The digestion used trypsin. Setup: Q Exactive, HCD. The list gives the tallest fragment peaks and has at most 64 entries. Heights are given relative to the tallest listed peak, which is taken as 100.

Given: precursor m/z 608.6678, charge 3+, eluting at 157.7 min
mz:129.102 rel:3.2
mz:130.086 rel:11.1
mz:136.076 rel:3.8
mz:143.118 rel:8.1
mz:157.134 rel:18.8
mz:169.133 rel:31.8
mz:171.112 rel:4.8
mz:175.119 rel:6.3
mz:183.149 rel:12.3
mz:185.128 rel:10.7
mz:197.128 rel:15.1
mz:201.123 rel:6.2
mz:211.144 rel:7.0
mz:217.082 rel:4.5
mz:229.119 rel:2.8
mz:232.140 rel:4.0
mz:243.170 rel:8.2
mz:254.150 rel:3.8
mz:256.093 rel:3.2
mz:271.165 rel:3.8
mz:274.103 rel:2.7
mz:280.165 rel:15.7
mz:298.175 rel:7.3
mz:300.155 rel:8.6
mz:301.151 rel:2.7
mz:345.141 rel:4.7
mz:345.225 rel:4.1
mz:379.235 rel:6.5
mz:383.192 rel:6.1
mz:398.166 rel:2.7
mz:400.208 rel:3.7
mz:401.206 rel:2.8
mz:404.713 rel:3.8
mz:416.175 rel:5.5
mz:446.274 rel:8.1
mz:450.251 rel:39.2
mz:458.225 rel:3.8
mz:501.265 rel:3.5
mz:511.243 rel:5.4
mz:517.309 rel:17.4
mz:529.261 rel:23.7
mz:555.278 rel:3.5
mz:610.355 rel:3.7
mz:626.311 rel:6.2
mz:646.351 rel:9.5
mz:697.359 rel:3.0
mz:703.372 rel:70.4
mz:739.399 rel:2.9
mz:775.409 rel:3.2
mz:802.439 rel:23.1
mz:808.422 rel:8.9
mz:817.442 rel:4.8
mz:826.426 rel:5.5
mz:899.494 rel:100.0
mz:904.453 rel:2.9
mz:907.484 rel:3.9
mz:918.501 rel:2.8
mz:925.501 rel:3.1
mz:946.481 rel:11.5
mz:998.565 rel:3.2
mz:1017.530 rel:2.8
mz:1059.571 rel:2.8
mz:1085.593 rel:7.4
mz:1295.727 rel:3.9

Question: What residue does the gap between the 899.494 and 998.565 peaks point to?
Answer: The difference is 99.071, which corresponds to valine (V), residue mass 99.068.

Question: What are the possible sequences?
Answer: {"ALDTGAPISVPVGEATLGR": 0.99}

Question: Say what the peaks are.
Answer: 143.118 is internal LG-CO, 157.134 is a(2)+, 169.133 is internal VP-CO, 171.112 is internal LG, 175.119 is y(1)+, 183.149 is internal PI-CO, 185.128 is b(2)+, 197.128 is internal VP, 201.123 is internal IS, 211.144 is internal PI, 217.082 is internal DT, 229.119 is internal LD, 232.140 is y(2)+, 254.150 is internal PVG, 256.093 is internal DTG-H2O, 274.103 is internal DTG, 280.165 is internal PIS-H2O, 298.175 is internal PIS, 300.155 is b(3)+, 345.141 is internal DTGA, 345.225 is y(3)+, 383.192 is b(4)-H2O+, 401.206 is b(4)+, 446.274 is y(4)+, 450.251 is y(9)++, 458.225 is b(5)+, 501.265 is a(6)+, 517.309 is y(5)+, 529.261 is b(6)+, 555.278 is internal PVGEAT, 626.311 is b(7)+, 646.351 is y(6)+, 703.372 is y(7)+, 739.399 is b(8)+, 802.439 is y(8)+, 808.422 is b(9)-H2O+, 826.426 is b(9)+, 899.494 is y(9)+, 907.484 is b(10)-H2O+, 925.501 is b(10)+, 998.565 is y(10)+, 1085.593 is y(11)+, 1295.727 is y(13)+